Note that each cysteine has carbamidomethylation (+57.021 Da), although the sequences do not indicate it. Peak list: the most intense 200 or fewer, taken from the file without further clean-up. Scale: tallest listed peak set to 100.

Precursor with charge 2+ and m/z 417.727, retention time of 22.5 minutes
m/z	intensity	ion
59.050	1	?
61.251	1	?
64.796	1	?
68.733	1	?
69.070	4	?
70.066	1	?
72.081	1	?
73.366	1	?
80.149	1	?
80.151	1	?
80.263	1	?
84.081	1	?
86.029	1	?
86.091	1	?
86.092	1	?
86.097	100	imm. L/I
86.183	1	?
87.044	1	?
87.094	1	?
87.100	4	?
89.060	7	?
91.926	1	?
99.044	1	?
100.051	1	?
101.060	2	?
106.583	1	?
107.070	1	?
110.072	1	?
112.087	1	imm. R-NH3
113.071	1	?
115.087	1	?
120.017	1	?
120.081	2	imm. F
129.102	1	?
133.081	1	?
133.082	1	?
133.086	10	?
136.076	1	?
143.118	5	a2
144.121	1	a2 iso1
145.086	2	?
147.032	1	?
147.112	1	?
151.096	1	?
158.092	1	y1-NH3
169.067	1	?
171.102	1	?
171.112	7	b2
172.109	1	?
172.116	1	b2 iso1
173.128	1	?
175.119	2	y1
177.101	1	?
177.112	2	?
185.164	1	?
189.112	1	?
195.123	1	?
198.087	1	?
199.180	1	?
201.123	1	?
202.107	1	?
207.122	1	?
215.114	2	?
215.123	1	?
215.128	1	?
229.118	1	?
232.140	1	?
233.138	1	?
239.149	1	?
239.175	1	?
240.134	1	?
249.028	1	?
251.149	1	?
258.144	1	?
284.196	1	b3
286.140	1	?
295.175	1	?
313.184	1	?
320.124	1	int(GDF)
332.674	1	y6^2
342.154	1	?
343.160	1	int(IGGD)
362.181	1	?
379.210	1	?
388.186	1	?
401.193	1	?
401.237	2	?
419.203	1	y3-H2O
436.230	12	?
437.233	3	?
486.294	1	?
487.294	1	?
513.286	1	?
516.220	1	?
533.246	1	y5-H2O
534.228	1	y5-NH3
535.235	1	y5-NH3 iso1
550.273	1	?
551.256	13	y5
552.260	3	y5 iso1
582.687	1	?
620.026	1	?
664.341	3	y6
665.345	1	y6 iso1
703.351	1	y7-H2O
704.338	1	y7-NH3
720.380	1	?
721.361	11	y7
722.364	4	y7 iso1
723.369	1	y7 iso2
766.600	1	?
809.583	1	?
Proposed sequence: LGIGGDFR (85%); or other (15%)
Modifications: none
Molecular formula: C37H59N11O11
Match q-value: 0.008
Neutral mass: 833.439 Da

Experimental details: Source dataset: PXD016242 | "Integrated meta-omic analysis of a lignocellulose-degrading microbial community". Protein cleavage by trypsin. Fragmentation: HCD; instrument: Q Exactive.